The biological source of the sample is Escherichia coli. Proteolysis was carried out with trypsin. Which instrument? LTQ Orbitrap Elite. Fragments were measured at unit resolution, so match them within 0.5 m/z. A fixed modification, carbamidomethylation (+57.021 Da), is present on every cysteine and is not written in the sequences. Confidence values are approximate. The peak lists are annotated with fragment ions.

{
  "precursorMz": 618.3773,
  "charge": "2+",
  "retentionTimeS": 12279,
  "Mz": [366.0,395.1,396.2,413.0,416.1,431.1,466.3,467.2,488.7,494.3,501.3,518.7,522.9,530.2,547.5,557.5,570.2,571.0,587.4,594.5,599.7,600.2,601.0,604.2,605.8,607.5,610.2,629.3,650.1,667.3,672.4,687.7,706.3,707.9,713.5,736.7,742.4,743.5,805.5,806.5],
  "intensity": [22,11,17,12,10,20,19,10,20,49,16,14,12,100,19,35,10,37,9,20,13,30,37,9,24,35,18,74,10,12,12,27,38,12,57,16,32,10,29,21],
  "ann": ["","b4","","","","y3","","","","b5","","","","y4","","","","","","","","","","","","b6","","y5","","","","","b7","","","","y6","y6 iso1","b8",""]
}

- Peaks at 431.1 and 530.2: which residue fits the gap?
  The gap comes to 99.1. The residue that fits is valine (V), residue mass 99.1.

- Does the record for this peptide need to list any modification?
  Yes. Reportable: cyclisation to pyroglutamate on the N-terminus.

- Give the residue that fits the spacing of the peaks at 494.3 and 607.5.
  With a residue mass of 113.1, leucine or isoleucine (L/I) matches the gap of 113.2.

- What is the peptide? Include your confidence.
  (pyro)-QLLGVLVVQQR - 99%

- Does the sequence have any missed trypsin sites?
  None present.

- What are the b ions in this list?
  b4, b5, b6, b7 and b8.

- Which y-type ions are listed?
  y3, y4, y5 and y6.